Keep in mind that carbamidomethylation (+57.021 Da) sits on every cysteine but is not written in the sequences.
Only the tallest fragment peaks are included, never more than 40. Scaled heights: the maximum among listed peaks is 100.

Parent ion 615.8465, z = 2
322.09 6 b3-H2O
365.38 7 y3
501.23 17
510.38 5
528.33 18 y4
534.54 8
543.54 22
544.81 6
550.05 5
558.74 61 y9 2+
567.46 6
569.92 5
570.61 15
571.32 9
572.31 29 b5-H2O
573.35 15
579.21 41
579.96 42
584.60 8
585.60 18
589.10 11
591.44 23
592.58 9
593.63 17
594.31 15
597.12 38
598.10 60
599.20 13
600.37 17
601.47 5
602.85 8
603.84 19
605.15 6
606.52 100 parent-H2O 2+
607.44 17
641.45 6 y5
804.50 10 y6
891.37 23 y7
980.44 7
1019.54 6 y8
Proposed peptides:
#1 NPQSYLYLVK[+6.0201], 99%
Modifications: a heavy SILAC label on K10 | Formula: C52[13C]6H89N13O16 | Theoretical neutral mass: 1229.6752 Da | Bonds covered: 7 of 9 | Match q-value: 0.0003 | Taxon: Mus musculus | Precursor neutral mass: 1229.678 Da

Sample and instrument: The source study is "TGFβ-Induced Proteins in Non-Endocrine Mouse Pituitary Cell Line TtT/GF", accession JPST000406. Sample species: Mus musculus. Sample conditions: strain: TtT/GF; material: cultured cells; silac mix: vehicle (light) and TGFβ (heavy); fraction: fraction 18. Proteolytic enzyme: trypsin. Recorded on LTQ Orbitrap. Fragment tolerance: 0.5 m/z.